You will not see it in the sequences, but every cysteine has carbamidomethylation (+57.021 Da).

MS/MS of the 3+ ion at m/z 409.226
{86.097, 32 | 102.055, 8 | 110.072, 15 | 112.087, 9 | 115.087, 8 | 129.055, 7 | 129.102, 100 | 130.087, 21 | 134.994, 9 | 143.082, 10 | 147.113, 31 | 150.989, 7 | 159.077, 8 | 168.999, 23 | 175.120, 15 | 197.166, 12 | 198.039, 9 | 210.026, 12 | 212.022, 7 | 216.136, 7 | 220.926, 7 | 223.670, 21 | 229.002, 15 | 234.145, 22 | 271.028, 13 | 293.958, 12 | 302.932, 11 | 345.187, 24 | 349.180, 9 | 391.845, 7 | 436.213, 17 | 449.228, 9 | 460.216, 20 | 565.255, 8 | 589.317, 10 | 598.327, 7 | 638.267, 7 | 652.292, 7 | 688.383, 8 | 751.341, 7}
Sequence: KISANNHNISK
Assignment confidence: 90%
PTMs: none; Elemental formula: C51H88N18O17; Monoisotopic mass: 1224.6575 Da; Backbone bonds with an ion: 4 of 10; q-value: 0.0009; Protein's organism: Saccharomyces cerevisiae; Measured neutral mass: 1224.656 Da
Peaks accounted for: 86.097 -> imm(L/I) | 110.072 -> imm(H) | 129.102 -> y1-H2O | 130.087 -> y1-NH3 | 147.113 -> y1 | 216.136 -> y2-H2O | 234.145 -> y2 | 449.228 -> y8++ | 598.327 -> y5

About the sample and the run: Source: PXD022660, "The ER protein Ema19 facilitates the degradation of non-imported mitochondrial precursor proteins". The study covers Chlamydomonas reinhardtii and Saccharomyces cerevisiae. The sample: material: cell lysate; medium: full medium with 2% glucose; extract: GFP-Trap co-immunoprecipitation, on-bead tryptic digest. Enzyme: trypsin. Source instrument: Q Exactive HF. Fragment peaks have been charge-reduced to 1+ wherever their charge could be determined.